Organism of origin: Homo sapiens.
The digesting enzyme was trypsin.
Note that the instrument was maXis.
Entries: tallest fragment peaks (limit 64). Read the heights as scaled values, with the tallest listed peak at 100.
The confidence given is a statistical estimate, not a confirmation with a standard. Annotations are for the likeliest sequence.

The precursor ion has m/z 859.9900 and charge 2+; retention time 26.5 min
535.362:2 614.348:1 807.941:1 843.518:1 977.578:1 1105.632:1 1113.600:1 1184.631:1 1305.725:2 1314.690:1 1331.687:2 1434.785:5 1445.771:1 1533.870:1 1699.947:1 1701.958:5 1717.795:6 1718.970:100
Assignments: 535.36 y4, 977.58 y8, 1105.63 y9 +Q, 1305.73 y11 +SL, 1434.79 y12 +E, 1533.87 y13 +V, 614.35 b5, 1113.60 b9, 1184.63 b10 +A, 1331.69 b11 +F, 1718.97 p
Top candidate: K[Carbamidomethyl]VESLQEEIAFLKK
Confidence: doubtful, 20%
Alternatives: [Carbamidomethyl]-KVESLQEEIAFLKK - doubtful, 20%; another sequence or form - tentative, 60%
The doubt is over which residue is modified.